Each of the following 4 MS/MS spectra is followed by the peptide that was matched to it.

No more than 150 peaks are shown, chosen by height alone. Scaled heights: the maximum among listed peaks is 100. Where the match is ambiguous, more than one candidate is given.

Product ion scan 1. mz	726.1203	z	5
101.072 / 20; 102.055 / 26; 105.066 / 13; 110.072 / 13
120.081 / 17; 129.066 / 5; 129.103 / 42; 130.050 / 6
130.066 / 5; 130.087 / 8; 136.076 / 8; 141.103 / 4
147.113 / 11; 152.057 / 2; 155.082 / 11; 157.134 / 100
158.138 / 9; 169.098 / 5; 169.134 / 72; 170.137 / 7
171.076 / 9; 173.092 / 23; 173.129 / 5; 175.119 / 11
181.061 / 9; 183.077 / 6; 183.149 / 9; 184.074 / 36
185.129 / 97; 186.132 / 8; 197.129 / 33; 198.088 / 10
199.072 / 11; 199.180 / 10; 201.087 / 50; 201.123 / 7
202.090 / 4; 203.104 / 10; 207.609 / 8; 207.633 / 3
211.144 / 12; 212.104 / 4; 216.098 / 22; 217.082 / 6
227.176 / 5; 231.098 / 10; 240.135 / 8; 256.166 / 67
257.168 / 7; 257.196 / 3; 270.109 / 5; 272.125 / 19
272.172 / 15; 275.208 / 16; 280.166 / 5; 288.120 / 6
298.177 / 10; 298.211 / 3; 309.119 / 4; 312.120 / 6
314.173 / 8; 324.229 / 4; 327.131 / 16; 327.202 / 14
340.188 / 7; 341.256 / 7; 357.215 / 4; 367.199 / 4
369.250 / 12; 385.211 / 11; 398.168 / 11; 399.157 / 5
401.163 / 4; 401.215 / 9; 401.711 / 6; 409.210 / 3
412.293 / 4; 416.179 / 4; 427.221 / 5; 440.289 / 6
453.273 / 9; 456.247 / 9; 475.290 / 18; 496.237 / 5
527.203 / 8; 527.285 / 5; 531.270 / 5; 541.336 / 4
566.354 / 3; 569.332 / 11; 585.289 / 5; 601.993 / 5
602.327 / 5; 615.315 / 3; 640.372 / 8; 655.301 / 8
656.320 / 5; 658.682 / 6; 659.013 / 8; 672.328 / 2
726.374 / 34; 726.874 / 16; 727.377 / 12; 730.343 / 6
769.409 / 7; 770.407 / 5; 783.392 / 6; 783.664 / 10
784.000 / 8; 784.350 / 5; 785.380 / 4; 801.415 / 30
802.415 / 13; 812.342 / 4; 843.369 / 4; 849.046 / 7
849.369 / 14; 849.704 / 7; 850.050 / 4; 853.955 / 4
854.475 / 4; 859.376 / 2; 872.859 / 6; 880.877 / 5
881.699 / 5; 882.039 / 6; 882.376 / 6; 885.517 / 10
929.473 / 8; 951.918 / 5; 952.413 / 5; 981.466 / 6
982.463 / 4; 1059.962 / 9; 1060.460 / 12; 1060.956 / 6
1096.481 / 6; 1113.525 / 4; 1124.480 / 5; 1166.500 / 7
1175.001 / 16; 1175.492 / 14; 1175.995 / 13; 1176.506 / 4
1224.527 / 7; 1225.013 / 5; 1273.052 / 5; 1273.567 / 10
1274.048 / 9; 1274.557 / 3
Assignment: ALALAEAESQPVTESEAAHDEHEDS(ph)GAPNDAEKK
Est. probability: 95%
PTMs: phosphorylation on S25 | Theoretical neutral mass: 3625.5693 Da | Source protein: Uncharacterized protein (NCU01283, V5IMD1) | Location: 77-110 | Order not fixed by the main ion series: A1-L2, S9-Q10, V12-D24, G26-A27, P28-D30, A31-E32
Peaks accounted for:
  147.11 y1
  275.21 y2
  475.29 y4
  801.42 y7
  401.22 y7²⁺
  929.47 y9
  1096.48 y10
  849.37 y23³⁺
  881.70 y24³⁺
  1124.48 y31³⁺
  185.13 b2
  256.17 b3
  369.25 b4
  440.29 b5
  569.33 b6
  640.37 b7
  769.41 b8
  129.10 y1-H2O
  130.09 y1-NH3
  257.20 y2-H2O
  783.39 y7-H2O
  1113.53 y11-H3PO4
  812.34 y15-H3PO4²⁺
  880.88 y16-H3PO4²⁺
  951.92 y18-H3PO4²⁺
  1059.96 y20-H3PO4²⁺
  1175.00 y22-H3PO4²⁺
  1224.53 y23-H3PO4²⁺
  1273.05 y24-H3PO4²⁺
  157.13 a2
  341.26 a4
  412.29 a5
  541.34 a6
  270.11 int. AES-H2O
  272.13 int. AEA
  280.17 int. PVT-H2O
  288.12 int. AES
  298.18 int. PVT
  314.17 int. LAE
  327.13 int. PND
  385.21 int. ALAE
  398.17 int. APND
  416.18 int. AESQ
  427.22 int. PVTE
  101.07 immonium Q
  102.06 immonium E
  110.07 immonium H
  158.14 a2+i
  186.13 b2+i
  257.17 b3+i
  770.41 b8+i
  802.42 y7+i
  849.70 y23³⁺+i
  882.04 y24³⁺+i
  882.38 y24³⁺+2i
  952.41 y18-H3PO4²⁺+i
  1060.46 y20-H3PO4²⁺+i
  1060.96 y20-H3PO4²⁺+2i

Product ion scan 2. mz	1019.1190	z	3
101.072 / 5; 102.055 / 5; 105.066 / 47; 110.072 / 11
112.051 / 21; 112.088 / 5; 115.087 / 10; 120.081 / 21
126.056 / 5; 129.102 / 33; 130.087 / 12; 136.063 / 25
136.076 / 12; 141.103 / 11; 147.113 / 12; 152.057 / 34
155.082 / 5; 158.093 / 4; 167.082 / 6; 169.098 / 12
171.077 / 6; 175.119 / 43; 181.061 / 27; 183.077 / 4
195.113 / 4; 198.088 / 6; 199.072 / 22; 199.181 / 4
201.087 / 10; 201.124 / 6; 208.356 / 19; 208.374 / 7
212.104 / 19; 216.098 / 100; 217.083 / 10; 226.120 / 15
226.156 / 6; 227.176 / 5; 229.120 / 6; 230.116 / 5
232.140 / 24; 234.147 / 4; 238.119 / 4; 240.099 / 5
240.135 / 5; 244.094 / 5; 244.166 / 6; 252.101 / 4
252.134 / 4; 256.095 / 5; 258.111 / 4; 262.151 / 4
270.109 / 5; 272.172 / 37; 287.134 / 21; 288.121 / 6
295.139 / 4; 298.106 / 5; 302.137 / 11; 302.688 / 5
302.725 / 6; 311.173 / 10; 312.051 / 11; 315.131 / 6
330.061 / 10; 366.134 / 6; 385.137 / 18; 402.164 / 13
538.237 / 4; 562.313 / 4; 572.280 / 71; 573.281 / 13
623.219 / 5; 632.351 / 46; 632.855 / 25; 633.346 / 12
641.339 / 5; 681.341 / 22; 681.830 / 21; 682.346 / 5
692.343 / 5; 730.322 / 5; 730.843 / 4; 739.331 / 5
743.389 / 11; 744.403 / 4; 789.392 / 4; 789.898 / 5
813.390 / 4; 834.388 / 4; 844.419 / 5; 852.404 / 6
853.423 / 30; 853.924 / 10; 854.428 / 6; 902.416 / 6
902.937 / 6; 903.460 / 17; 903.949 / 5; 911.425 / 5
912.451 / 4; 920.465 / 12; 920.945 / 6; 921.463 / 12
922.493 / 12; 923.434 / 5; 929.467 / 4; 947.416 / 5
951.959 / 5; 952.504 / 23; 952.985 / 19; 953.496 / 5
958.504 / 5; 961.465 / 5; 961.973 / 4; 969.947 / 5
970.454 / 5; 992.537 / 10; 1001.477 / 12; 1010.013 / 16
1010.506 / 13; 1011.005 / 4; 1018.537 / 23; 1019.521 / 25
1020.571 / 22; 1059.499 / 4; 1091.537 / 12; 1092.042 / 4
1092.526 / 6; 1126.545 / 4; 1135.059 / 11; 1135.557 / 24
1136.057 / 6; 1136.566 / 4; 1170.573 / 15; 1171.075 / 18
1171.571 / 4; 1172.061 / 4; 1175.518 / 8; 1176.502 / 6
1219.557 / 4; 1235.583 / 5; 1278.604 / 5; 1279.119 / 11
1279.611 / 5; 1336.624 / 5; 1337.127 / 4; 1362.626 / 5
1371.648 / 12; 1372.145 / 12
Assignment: SQADSEASYDVVGAASGVPSRAPNS(ph)PNEGR
Est. probability: 90%
PTMs: phosphorylation on S25 | Theoretical neutral mass: 3054.3316 Da | Source protein: BSD domain-containing protein (NCU03906, F5H9U3) | Location: 411-440 | Order not fixed by the main ion series: S1-Q2, S5-E6, A7-D10, G13-G17, V18-S25, N27-E28
Peaks accounted for:
  175.12 y1
  232.14 y2
  238.12 y4²⁺
  572.28 y5
  730.84 y13²⁺
  902.42 y18²⁺
  951.96 y19²⁺
  1001.48 y20²⁺
  1219.56 y24²⁺
  947.42 y28³⁺
  216.10 b2
  287.13 b3
  402.16 b4
  158.09 y1-NH3
  852.40 y8-H3PO4
  923.43 y9-H3PO4
  789.39 y16-H3PO4²⁺
  853.42 y18-H3PO4²⁺
  952.50 y20-H3PO4²⁺
  1010.01 y21-H3PO4²⁺
  1091.54 y22-H3PO4²⁺
  1135.06 y23-H3PO4²⁺
  1175.52 y23-NH3²⁺
  1170.57 y24-H3PO4²⁺
  1278.60 y26-H3PO4²⁺
  1371.65 y28-H3PO4²⁺
  198.09 b2-H2O
  199.07 b2-NH3
  270.11 b3-NH3
  385.14 b4-NH3
  212.10 int. AAS-H2O
  230.12 int. AAS
  288.12 int. SEA
  315.13 int. QAD
  101.07 immonium Q
  102.06 immonium E
  112.09 immonium R-NH3
  136.08 immonium Y
  573.28 y5+i
  789.90 y16-H3PO4²⁺+i
  853.92 y18-H3PO4²⁺+i
  854.43 y18-H3PO4²⁺+2i
  1010.51 y21-H3PO4²⁺+i
  1011.01 y21-H3PO4²⁺+2i
  1092.04 y22-H3PO4²⁺+i
  1135.56 y23-H3PO4²⁺+i
  1136.06 y23-H3PO4²⁺+2i
  1136.57 y23-H3PO4²⁺+3i
  1171.08 y24-H3PO4²⁺+i
  1171.57 y24-H3PO4²⁺+2i
  1372.15 y28-H3PO4²⁺+i

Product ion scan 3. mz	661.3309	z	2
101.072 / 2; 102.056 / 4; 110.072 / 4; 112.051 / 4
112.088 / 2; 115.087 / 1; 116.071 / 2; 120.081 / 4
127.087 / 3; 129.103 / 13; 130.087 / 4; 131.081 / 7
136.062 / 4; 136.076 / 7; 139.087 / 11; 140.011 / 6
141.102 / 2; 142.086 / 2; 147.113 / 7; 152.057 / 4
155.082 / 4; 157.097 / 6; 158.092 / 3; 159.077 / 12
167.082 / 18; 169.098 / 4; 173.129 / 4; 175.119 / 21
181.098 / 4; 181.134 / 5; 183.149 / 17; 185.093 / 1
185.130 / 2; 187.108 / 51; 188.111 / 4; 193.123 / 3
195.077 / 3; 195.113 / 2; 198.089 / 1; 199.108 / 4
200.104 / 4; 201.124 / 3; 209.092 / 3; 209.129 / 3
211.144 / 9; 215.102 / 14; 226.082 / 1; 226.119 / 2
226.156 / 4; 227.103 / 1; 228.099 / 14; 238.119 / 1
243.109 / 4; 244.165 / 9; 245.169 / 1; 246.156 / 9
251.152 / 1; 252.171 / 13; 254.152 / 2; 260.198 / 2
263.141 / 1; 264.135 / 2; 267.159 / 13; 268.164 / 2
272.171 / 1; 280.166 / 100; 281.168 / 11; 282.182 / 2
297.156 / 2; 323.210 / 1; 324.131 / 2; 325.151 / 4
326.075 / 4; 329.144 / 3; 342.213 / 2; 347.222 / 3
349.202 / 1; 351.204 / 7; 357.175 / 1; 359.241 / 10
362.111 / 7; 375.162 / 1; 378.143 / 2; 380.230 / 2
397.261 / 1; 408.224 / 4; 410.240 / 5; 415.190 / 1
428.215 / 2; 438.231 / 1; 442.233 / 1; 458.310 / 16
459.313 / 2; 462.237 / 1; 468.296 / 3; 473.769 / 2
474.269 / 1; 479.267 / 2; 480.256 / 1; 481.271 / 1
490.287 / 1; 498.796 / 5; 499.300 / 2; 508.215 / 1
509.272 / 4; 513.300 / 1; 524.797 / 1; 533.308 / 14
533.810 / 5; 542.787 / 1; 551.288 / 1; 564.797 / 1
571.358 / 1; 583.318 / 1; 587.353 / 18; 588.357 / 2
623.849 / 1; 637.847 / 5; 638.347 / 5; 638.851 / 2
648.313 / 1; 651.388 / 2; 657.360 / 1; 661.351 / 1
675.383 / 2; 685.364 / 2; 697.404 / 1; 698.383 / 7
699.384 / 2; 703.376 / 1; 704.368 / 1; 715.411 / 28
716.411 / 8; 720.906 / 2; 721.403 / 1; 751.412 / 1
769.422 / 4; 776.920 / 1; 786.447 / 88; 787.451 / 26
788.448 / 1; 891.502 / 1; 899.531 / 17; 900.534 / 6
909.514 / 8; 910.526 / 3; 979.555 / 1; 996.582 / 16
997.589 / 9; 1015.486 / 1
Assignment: SAS(ph)PLAQEVLAR
Est. probability: 99%
PTMs: phosphorylation on S3 | Theoretical neutral mass: 1320.6439 Da | Source protein: MATE efflux family protein (NCU07720, Q7S8R9) | Location: 25-36 | Order not fixed by the main ion series: S1-A2
Peaks accounted for:
  175.12 y1
  246.16 y2
  359.24 y3
  458.31 y4
  587.35 y5
  715.41 y6
  786.45 y7
  899.53 y8
  996.58 y9
  498.80 y9²⁺
  159.08 b2
  326.08 b3
  158.09 y1-NH3
  342.21 y3-NH3
  697.40 y6-H2O
  698.38 y6-NH3
  349.20 y6-H2O²⁺
  769.42 y7-NH3
  979.56 y9-NH3
  490.29 y9-NH3²⁺
  533.31 y10-H3PO4²⁺
  228.10 b3-H3PO4
  325.15 b4-H3PO4
  438.23 b5-H3PO4
  509.27 b6-H3PO4
  131.08 a2
  282.18 int. PLA
  329.14 int. AQE
  357.18 int. QEV
  378.14 int. S(ph)PL
  410.24 int. PLAQ
  428.22 int. AQEV
  442.23 int. LAQE
  638.35 int. PLAQEV
  101.07 immonium Q
  102.06 immonium E
  112.09 immonium R-NH3
  459.31 y4+i
  499.30 y9²⁺+i
  533.81 y10-H3PO4²⁺+i
  588.36 y5+i
  699.38 y6-NH3+i
  716.41 y6+i
  787.45 y7+i
  788.45 y7+2i
  900.53 y8+i
  997.59 y9+i

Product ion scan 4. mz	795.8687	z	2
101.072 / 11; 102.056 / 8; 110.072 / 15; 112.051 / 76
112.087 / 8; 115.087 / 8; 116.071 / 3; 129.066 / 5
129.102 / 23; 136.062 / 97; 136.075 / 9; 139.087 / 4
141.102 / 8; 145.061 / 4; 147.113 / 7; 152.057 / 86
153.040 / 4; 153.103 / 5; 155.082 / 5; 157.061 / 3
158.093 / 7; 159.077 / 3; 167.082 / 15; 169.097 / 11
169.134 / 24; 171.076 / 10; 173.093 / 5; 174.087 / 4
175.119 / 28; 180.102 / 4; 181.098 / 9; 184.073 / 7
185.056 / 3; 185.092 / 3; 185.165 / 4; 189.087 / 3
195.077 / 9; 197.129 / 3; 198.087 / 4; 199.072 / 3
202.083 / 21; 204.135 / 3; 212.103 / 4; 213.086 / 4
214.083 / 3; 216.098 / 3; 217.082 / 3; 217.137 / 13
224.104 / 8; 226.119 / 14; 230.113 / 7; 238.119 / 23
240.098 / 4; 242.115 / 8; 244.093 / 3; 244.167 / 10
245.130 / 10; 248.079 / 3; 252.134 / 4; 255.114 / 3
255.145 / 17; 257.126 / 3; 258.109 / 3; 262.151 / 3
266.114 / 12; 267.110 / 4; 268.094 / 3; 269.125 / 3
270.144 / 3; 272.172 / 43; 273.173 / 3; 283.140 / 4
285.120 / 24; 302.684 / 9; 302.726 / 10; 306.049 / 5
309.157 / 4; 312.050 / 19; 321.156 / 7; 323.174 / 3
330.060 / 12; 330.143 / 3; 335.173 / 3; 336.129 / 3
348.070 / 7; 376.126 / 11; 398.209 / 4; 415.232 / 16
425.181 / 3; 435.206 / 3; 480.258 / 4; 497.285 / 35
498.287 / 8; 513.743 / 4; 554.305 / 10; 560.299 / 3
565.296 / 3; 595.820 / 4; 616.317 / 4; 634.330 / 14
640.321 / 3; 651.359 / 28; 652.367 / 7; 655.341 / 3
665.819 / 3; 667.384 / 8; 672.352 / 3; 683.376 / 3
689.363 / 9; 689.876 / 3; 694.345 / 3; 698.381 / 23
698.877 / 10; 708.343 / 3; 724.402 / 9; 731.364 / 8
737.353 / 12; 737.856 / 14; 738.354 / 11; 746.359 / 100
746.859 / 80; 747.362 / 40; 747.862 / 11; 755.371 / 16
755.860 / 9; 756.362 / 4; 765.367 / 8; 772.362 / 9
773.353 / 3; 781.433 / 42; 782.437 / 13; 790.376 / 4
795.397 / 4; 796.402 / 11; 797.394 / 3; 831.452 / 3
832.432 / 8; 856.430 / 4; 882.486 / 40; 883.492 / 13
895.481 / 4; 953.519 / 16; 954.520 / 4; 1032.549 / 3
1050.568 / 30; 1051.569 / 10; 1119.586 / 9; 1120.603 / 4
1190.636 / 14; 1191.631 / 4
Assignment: NSTAS(ph)PATGGGLPQPR
Est. probability: 99%
PTMs: phosphorylation on S5 | Theoretical neutral mass: 1589.7199 Da | Source protein: Kinesin-like protein KIP2 (NCU02626, Q7SDI4) | Location: 63-78 | Order not fixed by the main ion series: N1-S2, T3-S5, G11-L12, P13-Q14
Peaks accounted for:
  175.12 y1
  272.17 y2
  497.29 y4
  667.38 y6
  724.40 y7
  781.43 y8
  882.49 y9
  953.52 y10
  1050.57 y11
  202.08 b2
  158.09 y1-NH3
  255.15 y2-NH3
  480.26 y4-NH3
  1032.55 y11-H2O
  1119.59 y12-H3PO4
  560.30 y12-H3PO4²⁺
  1190.64 y13-H3PO4
  595.82 y13-H3PO4²⁺
  184.07 b2-H2O
  185.06 b2-NH3
  285.12 b3-H2O
  174.09 a2
  198.09 int. TGG-H2O
  212.10 int. ATG-H2O
  216.10 int. TGG
  230.11 int. ATG
  252.13 int. PAT-H2O
  270.14 int. PAT
  323.17 int. PQP
  101.07 immonium Q
  112.09 immonium R-NH3
  273.17 y2+i
  498.29 y4+i
  782.44 y8+i
  883.49 y9+i
  954.52 y10+i
  1051.57 y11+i
  1191.63 y13-H3PO4+i

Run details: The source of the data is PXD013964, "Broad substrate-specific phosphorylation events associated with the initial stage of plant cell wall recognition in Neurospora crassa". The sample was prepared from Neurospora crassa. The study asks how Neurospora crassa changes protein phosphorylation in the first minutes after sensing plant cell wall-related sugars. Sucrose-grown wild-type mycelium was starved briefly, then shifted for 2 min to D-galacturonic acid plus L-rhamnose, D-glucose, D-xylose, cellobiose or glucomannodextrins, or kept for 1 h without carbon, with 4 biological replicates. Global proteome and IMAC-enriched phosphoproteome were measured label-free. Proteins were cut into peptides with trypsin. The instrument used was Q Exactive.